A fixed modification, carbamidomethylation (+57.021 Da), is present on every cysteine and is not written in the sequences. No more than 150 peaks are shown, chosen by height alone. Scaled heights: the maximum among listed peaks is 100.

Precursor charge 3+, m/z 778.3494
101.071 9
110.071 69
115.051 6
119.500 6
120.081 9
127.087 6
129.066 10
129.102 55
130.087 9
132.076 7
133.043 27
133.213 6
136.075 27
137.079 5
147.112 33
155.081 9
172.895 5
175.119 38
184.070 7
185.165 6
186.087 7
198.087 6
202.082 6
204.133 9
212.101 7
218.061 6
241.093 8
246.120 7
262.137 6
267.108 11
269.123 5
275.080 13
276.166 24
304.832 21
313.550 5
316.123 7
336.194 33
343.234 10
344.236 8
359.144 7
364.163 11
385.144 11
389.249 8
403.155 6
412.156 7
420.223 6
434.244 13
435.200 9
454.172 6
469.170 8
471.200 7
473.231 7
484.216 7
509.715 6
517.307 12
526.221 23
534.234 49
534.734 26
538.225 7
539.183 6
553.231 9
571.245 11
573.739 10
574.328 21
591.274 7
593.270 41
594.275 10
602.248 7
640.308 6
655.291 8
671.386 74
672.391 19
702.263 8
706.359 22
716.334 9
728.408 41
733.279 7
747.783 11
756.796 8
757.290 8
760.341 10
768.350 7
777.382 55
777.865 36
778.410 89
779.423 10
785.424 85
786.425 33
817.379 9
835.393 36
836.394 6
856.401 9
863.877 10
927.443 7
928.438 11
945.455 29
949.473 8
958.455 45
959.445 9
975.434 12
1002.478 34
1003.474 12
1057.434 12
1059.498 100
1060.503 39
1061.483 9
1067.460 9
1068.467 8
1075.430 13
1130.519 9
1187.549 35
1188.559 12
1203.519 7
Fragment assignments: {"175.119": "y1", "276.166": "y2", "389.249": "y3", "517.307": "y5", "574.328": "y6", "671.386": "y7", "336.194": "y7^2+", "728.408": "y8", "785.424": "y9", "945.455": "y10", "473.231": "y10^2+", "1002.478": "y11", "1059.498": "y12", "1130.519": "y13", "1187.549": "y14", "202.082": "b3", "316.123": "b5", "403.155": "b6", "1075.430": "b16", "927.443": "y10-18", "928.438": "y10-17", "863.877": "y23-18^2+", "184.070": "b3-18", "241.093": "b4-18", "385.144": "b6-18", "571.245": "b8-18", "1057.434": "b16-18", "101.071": "internal-GA-28", "115.051": "internal-GG", "127.087": "internal-GP-28", "129.066": "internal-GA", "155.081": "internal-GP", "186.087": "internal-GGA", "212.101": "internal-GGP", "218.061": "internal-GC", "269.123": "internal-GGPG", "275.080": "internal-GGC", "133.043": "Imm-C(cam)", "672.391": "y7 M+1", "786.425": "y9 M+1", "1003.474": "y11 M+1", "1060.503": "y12 M+1", "1188.559": "y14 M+1"}
Possible sequences:
1) SGGGGSSVSGGGGGGGAGAGGCGGPGGALTR: very strong, 99%
Calculated monoisotopic mass: 2332.0210 Da
Cleavages seen: 17 of 30
From protein: MPN domain-containing protein (MPND, Q8N594)
Position in protein: 42-72
Protein's organism: Homo sapiens
Precursor neutral mass: 2332.026 Da
Order not fixed by the main ion series: S1-G3, S7-G16, G27-A28

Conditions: Organism of origin: Homo sapiens. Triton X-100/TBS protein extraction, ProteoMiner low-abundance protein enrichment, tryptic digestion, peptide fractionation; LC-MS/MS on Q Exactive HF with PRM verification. Sample details: material: liver tissue; method: LC-MS/MS, Q Exactive HF. Proteins were cut into peptides with trypsin. Acquired with HCD fragmentation.